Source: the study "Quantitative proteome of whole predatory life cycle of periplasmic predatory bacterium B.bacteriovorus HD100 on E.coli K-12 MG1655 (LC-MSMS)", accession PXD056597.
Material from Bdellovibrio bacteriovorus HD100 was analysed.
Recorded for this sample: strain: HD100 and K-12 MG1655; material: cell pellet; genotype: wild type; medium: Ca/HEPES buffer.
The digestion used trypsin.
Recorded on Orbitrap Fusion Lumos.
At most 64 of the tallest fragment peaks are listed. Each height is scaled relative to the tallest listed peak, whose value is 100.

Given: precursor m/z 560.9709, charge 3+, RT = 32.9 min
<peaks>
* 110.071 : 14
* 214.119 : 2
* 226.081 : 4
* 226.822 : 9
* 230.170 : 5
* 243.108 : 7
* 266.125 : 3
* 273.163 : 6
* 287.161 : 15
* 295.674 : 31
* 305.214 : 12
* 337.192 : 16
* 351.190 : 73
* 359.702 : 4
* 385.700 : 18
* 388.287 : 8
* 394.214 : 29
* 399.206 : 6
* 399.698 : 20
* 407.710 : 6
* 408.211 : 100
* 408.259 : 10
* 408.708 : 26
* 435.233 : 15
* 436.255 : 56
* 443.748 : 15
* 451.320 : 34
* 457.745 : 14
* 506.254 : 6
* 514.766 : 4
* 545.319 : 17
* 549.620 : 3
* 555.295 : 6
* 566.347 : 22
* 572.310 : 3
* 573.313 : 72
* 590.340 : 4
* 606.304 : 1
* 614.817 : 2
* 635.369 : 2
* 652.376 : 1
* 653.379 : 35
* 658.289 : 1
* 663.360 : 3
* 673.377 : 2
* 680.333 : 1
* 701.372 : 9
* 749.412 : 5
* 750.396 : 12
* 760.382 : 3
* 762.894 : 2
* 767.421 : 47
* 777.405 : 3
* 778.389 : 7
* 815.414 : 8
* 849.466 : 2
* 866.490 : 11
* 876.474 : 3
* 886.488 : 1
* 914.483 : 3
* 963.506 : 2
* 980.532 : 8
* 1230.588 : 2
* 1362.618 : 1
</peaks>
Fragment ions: 110.071: imm(H); 214.119: internal NV; 243.108: internal QN; 266.125: internal HQ; 287.161: b2++; 305.214: whole tag; 351.190: b3++; 399.206: b4-H2O++; 399.698: b4-NH3++; 408.211: b4++; 408.259: a1; 436.255: b1; 451.320: y1; 457.745: b5++; 506.254: b6-NH3++; 514.766: b6++; 545.319: a2; 555.295: prec-NH3+++; 566.347: y2; 573.313: b2; 614.817: y8-NH3++; 635.369: y3-H2O; 653.379: y3; 673.377: a3; 701.372: b3; 749.412: y4-H2O; 750.396: y4-NH3; 767.421: y4; 815.414: b4; 849.466: y5-NH3; 866.490: y5; 886.488: a5; 914.483: b5; 963.506: y6-NH3; 980.532: y6; 1230.588: b8
Match: (+304.21)-MHQNVNSDK(+304.21) 0.99
Calculated monoisotopic mass: 1679.8910 Da
Precursor error: -0.1 ppm
Explained intensity: 74%
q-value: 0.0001
Taxon: Bdellovibrio bacteriovorus
Stretches of unproven order: none